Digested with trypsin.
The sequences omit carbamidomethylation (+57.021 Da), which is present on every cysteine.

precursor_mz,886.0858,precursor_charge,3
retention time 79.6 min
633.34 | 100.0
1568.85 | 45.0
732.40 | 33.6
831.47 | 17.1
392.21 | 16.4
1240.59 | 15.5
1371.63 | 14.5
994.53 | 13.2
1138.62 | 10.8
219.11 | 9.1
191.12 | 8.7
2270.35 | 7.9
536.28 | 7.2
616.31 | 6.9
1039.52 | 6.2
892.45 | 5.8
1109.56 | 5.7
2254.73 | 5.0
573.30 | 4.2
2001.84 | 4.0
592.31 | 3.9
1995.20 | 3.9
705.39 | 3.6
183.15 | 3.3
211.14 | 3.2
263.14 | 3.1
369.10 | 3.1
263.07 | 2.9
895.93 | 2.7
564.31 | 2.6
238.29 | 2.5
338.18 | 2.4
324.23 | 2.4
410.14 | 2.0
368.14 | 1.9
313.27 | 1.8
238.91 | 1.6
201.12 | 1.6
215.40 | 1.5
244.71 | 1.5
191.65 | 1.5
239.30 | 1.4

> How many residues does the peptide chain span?
22 residues in total.

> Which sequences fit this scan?
AFYPLLSTDM(ox)FNMDYVVPPTYR
Chance of being right: 90%
Could also be: AFYPLLSTDMFNM(ox)DYVVPPTYR [10%]

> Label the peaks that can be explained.
183.15  int. PL-CO
191.12  a2
201.12  int. LS
211.14  int. PL
219.11  b2
263.07  int. DM(ox)
263.14  int. YV
324.23  int. PLL
338.18  y2
410.14  int. DM(ox)F
536.28  y4
592.31  b5
616.31  y5-NH3
633.34  y5
705.39  b6
732.40  y6
831.47  y7
994.53  y8
1109.56  y9
1240.59  y10

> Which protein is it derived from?
Endostatin domain-containing protein (A0A3Q0KKZ7), residues 539 to 560 (shared; other genes: 1).

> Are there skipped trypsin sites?
Zero missed sites.

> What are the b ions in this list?
b2, b5 and b6.

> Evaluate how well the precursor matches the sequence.
m/z (calc) = 886.0869; error = -1.3 ppm.